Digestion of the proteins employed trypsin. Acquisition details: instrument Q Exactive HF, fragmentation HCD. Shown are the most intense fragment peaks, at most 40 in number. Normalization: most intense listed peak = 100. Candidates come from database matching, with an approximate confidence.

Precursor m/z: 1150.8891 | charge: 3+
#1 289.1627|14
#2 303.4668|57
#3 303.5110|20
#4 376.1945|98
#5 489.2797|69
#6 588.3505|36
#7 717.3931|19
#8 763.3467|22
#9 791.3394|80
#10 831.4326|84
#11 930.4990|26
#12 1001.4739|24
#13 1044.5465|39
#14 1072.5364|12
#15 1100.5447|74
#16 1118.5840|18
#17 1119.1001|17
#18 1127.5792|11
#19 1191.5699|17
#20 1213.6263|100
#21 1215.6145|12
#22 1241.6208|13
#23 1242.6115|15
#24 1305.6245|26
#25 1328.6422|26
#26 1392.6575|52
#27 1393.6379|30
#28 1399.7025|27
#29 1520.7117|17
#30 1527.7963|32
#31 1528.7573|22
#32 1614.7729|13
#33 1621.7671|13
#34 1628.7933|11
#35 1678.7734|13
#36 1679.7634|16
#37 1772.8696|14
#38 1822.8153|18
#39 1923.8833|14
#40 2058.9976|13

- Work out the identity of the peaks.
  b10+: 1213.6263
y3+: 376.1945
y7+: 831.4326
b6+: 791.3394
b9+: 1100.5447
y4+: 489.2797
y12+: 1392.6575
y9+: 1044.5465
y5+: 588.3505
b11+: 1399.7025
y11+: 1305.6245
y8+: 930.4990
b8+: 1001.4739
a6+: 763.3467
y6+: 717.3931
y13+: 1520.7117
y10+: 1191.5699
y15+ iso1: 1679.7634
y2+: 289.1627
b15+: 1772.8696
y18+: 1923.8833
b18+: 2058.9976
y15+: 1678.7734
y14+: 1621.7671
y11-CH4SO+: 1241.6208
y10-CH4SO+: 1127.5792

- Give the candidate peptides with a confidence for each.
  LYDDHFPLVIWQTGSGTQSNM[Oxidation]NVNEVISNR (99%)

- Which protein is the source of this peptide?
  fumarate hydratase (Fum1, Q8SXM1), residues 116 to 145.

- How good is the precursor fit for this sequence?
  The theoretical m/z is 1150.8843, which gives an error of +4.2 ppm.

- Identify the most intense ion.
  The signal at m/z 1213.6263 corresponds to b10+, namely the first 10 residues (LYDDHFPLVI), charge 1+.

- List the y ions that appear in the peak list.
  y2, y3, y4, y5, y6, y7, y8, y9, y10, y11, y12, y13, y14, y15 and y18.